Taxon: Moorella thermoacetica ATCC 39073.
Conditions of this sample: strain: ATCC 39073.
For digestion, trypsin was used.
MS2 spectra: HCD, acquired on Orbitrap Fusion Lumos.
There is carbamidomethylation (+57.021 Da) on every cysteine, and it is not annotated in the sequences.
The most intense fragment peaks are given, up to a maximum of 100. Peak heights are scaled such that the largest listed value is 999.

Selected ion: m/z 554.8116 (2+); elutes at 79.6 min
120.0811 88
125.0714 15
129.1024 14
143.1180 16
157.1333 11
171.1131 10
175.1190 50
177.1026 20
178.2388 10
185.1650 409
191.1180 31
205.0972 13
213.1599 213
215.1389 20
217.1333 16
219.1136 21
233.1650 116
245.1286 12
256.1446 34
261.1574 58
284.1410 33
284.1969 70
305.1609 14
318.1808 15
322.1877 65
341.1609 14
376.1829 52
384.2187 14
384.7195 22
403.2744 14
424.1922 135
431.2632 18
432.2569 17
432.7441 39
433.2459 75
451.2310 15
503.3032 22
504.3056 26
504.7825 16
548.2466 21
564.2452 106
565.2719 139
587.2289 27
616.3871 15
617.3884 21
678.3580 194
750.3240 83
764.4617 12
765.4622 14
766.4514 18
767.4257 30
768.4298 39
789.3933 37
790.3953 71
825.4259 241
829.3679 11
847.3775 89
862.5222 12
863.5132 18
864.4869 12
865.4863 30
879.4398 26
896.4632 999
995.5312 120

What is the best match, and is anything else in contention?
IVAFINEFR 99%

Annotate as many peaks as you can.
{"Imm-F": 120.0811, "VA-CO internal": 143.1180, "VA internal": 171.1131, "y1": 175.1190, "a2": 185.1650, "AF-CO internal": 191.1180, "b2": 213.1599, "AF internal": 219.1136, "FI-CO internal": 233.1650, "FI internal": 261.1574, "b3": 284.1969, "y2-NH3": 305.1609, "VAF internal": 318.1808, "y2": 322.1877, "b4": 431.2632, "y3": 451.2310, "y4-NH3": 548.2466, "y4": 565.2719, "y5": 678.3580, "y6": 825.4259, "y7-NH3": 879.4398, "y7": 896.4632, "y8": 995.5312}

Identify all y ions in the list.
y1, y2, y3, y4, y5, y6, y7 and y8.

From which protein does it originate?
Polyribonucleotide nucleotidyltransferase (pnp, Q2RJL9), residues 215 to 223; number of other genes with the same peptide: 1.

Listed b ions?
b2, b3 and b4.